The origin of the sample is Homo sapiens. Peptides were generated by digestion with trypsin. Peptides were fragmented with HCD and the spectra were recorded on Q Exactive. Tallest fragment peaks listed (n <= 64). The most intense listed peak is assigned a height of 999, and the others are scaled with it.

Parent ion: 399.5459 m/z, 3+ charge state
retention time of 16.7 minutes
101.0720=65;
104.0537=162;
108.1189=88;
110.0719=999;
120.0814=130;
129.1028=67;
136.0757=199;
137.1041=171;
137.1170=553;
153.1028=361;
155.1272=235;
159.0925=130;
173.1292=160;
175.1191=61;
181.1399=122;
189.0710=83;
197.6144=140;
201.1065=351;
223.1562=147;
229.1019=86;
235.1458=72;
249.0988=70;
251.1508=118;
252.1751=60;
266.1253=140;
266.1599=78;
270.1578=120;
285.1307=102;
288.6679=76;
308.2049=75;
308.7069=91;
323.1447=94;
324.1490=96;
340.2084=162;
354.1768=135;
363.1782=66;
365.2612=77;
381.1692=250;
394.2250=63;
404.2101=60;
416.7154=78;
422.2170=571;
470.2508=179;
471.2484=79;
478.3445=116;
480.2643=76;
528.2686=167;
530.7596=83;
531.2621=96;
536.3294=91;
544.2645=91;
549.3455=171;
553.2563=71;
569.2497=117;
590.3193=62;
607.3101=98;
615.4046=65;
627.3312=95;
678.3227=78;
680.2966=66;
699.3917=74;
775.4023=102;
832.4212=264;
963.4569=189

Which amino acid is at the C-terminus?
Lysine [K].

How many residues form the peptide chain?
Residues: 10.

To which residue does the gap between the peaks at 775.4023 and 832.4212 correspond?
Difference 57.0189, in line with glycine (G) (residue mass 57.0215).

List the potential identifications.
K[+8.0142]PMGPAHWEK[+8.0142]
P(correct): 99%

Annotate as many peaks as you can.
| m/z | ion |
|---|---|
| 155.1272 | y1 |
| 470.2508 | y3 |
| 607.3101 | y4 |
| 775.4023 | y6 |
| 832.4212 | y7 |
| 416.7154 | y7^2 |
| 963.4569 | y8 |
| 530.7596 | y9^2 |
| 354.1768 | y9^3 |
| 590.3193 | b6 |
| 137.1170 | y1-H2O |
| 266.1599 | y2-H2O |
| 363.1782 | int(GPAH) |
| 104.0537 | Imm-M |
| 110.0719 | Imm-H |
| 159.0925 | Imm-W |
| 531.2621 | y9^2 isotope |